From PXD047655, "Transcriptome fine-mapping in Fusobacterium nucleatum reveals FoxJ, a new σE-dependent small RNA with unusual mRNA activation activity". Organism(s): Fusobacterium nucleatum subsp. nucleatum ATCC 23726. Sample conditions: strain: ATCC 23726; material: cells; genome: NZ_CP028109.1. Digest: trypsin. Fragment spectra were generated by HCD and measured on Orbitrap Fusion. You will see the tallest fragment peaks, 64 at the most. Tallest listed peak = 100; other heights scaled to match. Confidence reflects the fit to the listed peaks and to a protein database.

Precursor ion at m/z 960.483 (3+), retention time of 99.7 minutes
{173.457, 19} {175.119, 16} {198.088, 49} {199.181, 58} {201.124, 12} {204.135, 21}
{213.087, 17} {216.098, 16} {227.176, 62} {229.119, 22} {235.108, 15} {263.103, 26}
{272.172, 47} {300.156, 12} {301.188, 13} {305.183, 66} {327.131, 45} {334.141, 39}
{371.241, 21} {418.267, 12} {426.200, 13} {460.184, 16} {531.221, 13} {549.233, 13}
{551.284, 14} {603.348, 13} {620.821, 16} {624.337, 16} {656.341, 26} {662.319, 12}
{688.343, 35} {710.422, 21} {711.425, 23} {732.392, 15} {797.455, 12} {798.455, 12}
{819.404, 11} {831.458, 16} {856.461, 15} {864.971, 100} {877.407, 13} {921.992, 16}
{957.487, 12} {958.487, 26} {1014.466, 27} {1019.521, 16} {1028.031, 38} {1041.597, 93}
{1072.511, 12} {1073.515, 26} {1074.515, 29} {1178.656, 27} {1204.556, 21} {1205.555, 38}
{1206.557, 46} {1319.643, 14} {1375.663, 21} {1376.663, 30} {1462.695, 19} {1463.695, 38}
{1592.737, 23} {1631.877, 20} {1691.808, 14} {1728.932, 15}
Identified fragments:
198.088 b3-H2O
201.124 y4-NH3 2+
204.135 y2
216.098 b3
300.156 internal AID
305.183 y3
327.131 internal PDN
334.141 internal DFA
418.267 y4
426.200 b5-H2O
551.284 internal PPENL
603.348 y6
624.337 internal PIVENA
662.319 b7
688.343 internal PPENLH
732.392 y7
831.458 y8
856.461 y16-NH3 2+
864.971 y16 2+
921.992 y17 2+
1019.521 y19-NH3 2+
1028.031 y19 2+
1041.597 y10
1178.656 y11
1631.877 y15
1728.932 y16
Proposed peptide: GSAIDFAYPDNPPENLHPIVENAITGK (prob. 0.99)
Molecular formula: C129H195N33O42
Share of listed intensity explained: 46%
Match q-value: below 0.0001
Neutral mass: 2878.427 Da
Residues the ladder does not order: G1-A3, I4-A7, P9-D10, P13-L16, P18-I19, N22-A23, G26-K27